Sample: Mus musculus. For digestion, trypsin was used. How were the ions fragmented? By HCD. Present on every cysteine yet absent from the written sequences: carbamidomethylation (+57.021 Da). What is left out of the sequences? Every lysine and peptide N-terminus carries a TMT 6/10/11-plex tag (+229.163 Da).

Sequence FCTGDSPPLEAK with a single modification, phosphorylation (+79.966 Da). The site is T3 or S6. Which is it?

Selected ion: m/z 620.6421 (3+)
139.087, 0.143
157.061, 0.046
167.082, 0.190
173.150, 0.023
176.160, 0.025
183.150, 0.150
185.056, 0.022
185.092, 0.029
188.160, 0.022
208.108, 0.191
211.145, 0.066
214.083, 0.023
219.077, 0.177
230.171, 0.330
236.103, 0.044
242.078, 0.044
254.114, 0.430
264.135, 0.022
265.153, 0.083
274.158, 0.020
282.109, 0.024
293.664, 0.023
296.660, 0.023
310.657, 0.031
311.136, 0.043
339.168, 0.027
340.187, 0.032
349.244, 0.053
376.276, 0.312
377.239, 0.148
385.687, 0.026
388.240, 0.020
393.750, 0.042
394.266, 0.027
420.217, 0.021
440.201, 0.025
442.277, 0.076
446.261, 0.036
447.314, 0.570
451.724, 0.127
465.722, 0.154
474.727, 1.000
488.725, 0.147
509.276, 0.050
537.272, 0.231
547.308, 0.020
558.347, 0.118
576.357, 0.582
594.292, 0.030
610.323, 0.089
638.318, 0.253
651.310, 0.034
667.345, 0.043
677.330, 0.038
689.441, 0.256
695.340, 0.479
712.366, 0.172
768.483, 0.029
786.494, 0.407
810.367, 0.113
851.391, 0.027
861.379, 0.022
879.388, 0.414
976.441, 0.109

S6 is the modified position, so the peptide reads FCTGDS[+79.9663]PPLEAK. A modification at S6 accounts for b3+ at 638.318, b4+ at 695.340 and b5+ at 810.367, whereas one at T3 does not.

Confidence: 99%
Annotation: PL-CO internal (183.150), PL internal (211.145), tag ion (230.171), PLE internal (340.187), a1+ (349.244), y1+ (376.276), b1+ (377.239), y5++ (393.750), y6++ (442.277), y2+ (447.314), a2+ (509.276), b2+ (537.272), y3-H2O+ (558.347), y3+ (576.357), a3+ (610.323), b3+ (638.318), a4+ (667.345), b4-H2O+ (677.330), y4+ (689.441), b4+ (695.340), y5-H2O+ (768.483), y5+ (786.494), b5+ (810.367), b6-H3PO4+ (879.388), b7-H3PO4+ (976.441)